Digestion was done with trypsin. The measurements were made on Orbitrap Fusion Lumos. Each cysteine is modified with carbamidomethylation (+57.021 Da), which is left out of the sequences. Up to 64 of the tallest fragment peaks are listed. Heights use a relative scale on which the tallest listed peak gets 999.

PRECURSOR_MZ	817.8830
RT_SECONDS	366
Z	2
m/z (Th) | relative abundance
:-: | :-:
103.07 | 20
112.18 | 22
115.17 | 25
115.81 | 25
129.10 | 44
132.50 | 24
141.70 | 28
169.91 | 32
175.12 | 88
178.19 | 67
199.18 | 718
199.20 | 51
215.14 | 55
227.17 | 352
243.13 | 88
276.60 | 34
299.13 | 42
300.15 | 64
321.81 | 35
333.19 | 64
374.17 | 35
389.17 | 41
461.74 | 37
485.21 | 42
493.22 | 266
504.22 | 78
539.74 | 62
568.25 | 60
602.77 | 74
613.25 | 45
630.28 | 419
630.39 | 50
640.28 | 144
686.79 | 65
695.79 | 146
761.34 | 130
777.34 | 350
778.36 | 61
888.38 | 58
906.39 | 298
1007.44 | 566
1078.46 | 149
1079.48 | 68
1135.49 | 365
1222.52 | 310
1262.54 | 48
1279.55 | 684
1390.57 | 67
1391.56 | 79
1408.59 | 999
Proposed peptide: ILEGSGATEFHCSAR
P(correct): 99%
Chemical formula: C68H107N21O24S
Precursor mass error: -0.2 ppm
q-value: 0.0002
Precursor neutral mass: 1633.751 Da
Annotation: 175.12 -> y1, 199.18 -> a2, 215.14 -> int LE-CO, 227.17 -> b2, 243.13 -> int LE, 300.15 -> int LEG, 333.19 -> y3, 493.22 -> y4, 504.22 -> y8^2, 539.74 -> y9^2, 568.25 -> y10^2, 602.77 -> y11-H2O^2, 613.25 -> y5-NH3, 630.28 -> y5, 640.28 -> y12^2, 695.79 -> y13-H2O^2, 761.34 -> y14^2, 777.34 -> y6, 888.38 -> y7-H2O, 906.39 -> y7, 1007.44 -> y8, 1078.46 -> y9, 1135.49 -> y10, 1222.52 -> y11, 1279.55 -> y12, 1390.57 -> y13-H2O, 1391.56 -> y13-NH3, 1408.59 -> y13